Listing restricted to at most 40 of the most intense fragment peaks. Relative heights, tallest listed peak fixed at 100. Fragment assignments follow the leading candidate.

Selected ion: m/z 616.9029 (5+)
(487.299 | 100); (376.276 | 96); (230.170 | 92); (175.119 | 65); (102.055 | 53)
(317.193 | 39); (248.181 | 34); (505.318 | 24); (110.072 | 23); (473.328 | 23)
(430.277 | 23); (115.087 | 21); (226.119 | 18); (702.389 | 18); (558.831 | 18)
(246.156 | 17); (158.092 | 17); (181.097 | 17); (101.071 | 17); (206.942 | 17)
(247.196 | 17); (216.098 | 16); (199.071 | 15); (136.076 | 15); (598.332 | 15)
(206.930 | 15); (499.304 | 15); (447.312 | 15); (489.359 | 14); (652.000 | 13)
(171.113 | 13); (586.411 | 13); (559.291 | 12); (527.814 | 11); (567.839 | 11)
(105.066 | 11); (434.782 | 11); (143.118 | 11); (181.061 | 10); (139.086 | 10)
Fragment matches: none
Hits: unknown
Observed mass: 3079.478 Da

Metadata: The material is from Homo sapiens. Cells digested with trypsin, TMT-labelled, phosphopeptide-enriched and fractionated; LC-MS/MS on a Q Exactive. Conditions of this sample: strain: MCF-7; material: cells; mixed conditions: estrogen; estrogen plus rapamycin. Tandem mass spectra were obtained on Q Exactive.